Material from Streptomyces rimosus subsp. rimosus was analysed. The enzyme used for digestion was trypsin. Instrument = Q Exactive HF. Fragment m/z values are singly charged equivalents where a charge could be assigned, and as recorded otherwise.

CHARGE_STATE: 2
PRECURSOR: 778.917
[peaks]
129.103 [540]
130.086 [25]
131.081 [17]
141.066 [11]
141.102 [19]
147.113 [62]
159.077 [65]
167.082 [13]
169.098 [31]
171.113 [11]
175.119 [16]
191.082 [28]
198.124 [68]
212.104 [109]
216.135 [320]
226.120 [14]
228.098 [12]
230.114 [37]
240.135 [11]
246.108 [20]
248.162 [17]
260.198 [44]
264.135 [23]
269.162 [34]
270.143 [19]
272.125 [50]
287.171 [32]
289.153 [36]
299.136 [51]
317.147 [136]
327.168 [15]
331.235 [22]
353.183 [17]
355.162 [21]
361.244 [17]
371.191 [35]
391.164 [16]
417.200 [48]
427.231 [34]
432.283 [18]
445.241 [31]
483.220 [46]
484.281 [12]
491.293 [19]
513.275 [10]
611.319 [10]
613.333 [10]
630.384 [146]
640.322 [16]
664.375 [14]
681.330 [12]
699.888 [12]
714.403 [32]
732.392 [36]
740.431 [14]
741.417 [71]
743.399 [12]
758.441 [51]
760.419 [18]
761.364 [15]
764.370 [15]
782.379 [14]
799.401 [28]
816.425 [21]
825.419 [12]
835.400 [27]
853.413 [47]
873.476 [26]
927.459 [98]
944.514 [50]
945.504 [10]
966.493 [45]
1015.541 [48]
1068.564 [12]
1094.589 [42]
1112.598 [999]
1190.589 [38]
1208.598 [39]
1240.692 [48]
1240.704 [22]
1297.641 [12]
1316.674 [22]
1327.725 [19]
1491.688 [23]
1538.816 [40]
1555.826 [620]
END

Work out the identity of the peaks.
y1 +K 147.113
y2 +I 260.198
y3 +A 331.235
y4 +T 432.283
y6 +PT 630.384
y7 +Q 758.441
y8 +D 873.476
y9 +A 944.514
y10 +A 1015.541
y11 +P 1112.598
y12 +K 1240.692
y13 +S 1327.725
y14++ +A 699.888
y15++ +S 743.399
b2 +AS 159.077
b3 +A 230.114
b4 +S 317.147
b5 +K 445.241
b7 +PA 613.333
b9 +AD 799.401
b10 +Q 927.459
b14 1297.641
y1-H2O 129.103
y1-NH3 130.086
y7-H2O 740.431
y7-NH3 741.417
y11-H2O 1094.589
b2-H2O 141.066
b3-H2O 212.104
b4-H2O 299.136
b5-H2O 427.231
b13-H2O 1208.598
b14-H2O++ 640.322
a2 131.081
a4 289.153
internal PA-CO 141.102
internal PA 169.098
internal QP-CO 198.124
internal SK 216.135
internal QP 226.120
internal SAS-H2O 228.098
internal PAA 240.135
internal SAS 246.108
internal ASK-H2O 269.162
internal ASK 287.171
internal QPT 327.168
internal PAAD 355.162
internal PTTA 371.191
internal PAADQ 483.220
internal PTTAI 484.281

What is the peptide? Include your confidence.
ASASKPAADQPTTAIK
Confidence: almost certain, 99%
Competing matches: none in contention

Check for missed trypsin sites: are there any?
Missed sites: 0.

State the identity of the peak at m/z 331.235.
The peak at m/z 331.235 comes from y3, that is, the last 3 residues (AIK), charge 1+.

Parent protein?
D-alanyl-D-alanine carboxypeptidase DacF (dacF, A0ABY3Z4N3), residues 361 to 376.

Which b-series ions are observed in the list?
b2, b3, b4, b5, b7, b9, b10 and b14.